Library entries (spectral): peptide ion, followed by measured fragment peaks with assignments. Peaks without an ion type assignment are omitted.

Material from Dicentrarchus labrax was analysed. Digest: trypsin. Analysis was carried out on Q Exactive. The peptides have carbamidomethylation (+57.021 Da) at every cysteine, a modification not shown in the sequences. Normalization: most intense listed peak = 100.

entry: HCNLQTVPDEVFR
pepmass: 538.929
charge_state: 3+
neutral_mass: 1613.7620
mz: [120.081,173.128,175.119,183.113,201.123,229.118,298.097,305.161,342.129,368.663,377.668,381.692,394.128,412.139,421.256,441.197,525.224,550.298,653.279,665.323,736.316,754.328,762.377,962.494]
h: [100,8,27,5,9,8,9,6,12,9,5,11,9,13,9,7,22,35,13,16,28,15,92,5]
ann: ["immonium F","int(TV-CO)","y1","int(TV-H2O)","int(TV)","int(EV)","b2","y2-NH3","int(PDE)","b6-H2O++","b6++","y6++","b3-H2O","b3","y3","int(VPDE)","b4","y4","b5","y5","b6-H2O","b6","y6","y8"]
Confidence in the match: confident, 99%

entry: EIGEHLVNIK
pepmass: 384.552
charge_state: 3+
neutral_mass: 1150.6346
mz: [84.045,84.081,86.097,102.055,110.072,129.102,130.086,147.113,214.119,215.139,223.155,225.123,242.186,251.150,260.196,306.120,324.130,327.203,357.213,362.229,374.241,417.744,437.213,446.255,455.261,464.261,473.308,586.391,723.448]
h: [32,26,100,6,34,27,18,25,3,19,5,6,3,9,6,8,22,8,4,31,8,2,9,3,23,6,14,17,6]
ann: ["immonium E-H2O","immonium K-NH3","immonium L/I","a1","immonium H","y1-H2O","y1-NH3","y1","int(VN)","a2","int(HL-CO)","b2-H2O","y2-H2O","int(HL)","y2","int(GEH-H2O)","int(GEH)","int(LVN)","y3-NH3","y6++","y3","y7-H2O++","int(IGEH)","y8-H2O++","y8++","int(HLVN)","y4","y5","y6"]
Confidence in the match: confident, 99%

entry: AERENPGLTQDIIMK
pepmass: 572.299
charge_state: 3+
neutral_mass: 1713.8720
mz: [129.102,130.087,147.113,278.153,369.165,377.678,391.238,458.224,529.238,597.281,600.273,619.347,730.383,747.407,754.348,839.437,848.456,867.433]
h: [100,65,100,17,15,10,12,15,10,10,50,13,10,14,51,24,33,17]
ann: ["y1-H2O","y1-NH3","y1","y2","b7-NH3++","b7++","y3","int(LTQD)","int(EREN)","b11-H2O++","b5","y5","y6-NH3","y6","b7","a8","y7","b8"]
Confidence in the match: confident, 99%